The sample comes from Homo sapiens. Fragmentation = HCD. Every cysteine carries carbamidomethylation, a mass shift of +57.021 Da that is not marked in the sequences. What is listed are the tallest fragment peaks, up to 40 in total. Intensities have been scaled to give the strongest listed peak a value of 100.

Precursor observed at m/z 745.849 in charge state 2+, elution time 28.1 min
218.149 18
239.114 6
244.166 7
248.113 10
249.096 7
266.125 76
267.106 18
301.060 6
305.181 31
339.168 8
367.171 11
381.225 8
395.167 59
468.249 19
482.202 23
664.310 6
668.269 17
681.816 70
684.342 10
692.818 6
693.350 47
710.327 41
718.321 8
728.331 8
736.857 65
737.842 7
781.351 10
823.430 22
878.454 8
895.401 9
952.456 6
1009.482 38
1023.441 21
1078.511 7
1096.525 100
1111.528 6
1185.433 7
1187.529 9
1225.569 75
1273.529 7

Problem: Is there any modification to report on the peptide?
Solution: Modifications to report: none.

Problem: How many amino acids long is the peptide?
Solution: It has 14 residues.

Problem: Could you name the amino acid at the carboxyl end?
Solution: Lysine, K.

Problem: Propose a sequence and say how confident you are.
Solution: AGHESGELNQYSAK
Assignment confidence: almost certain

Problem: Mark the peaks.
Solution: y2 218.149; internal-HE-28 239.114; b3-18 248.113; internal-HE-18 249.096; b3 266.125; internal-HE 267.106; y3 305.181; a4 367.171; b4 395.167; y4 468.249; b5 482.202; b7 668.269; y12(2+) 681.816; y13(2+) 710.327; precursor-18(2+) 736.857; b8 781.351; y7 823.430; b9 895.401; y8 952.456; y9 1009.482; b10 1023.441; y10-18 1078.511; y10 1096.525; y11 1225.569; b12 1273.529

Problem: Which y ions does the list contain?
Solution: y2, y3, y4, y7, y8, y9, y10, y11, y12 and y13.

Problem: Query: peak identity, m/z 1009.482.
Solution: m/z 1009.482, ion y9, the last 9 residues (GELNQYSAK), charge 1+.

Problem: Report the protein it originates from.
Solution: Eukaryotic translation initiation factor 3 subunit I (EIF3I, Q13347), residues 163 to 176.

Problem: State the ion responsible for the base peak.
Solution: m/z 1096.525 is assigned as y10, that is, the last 10 residues (SGELNQYSAK), charge 1+.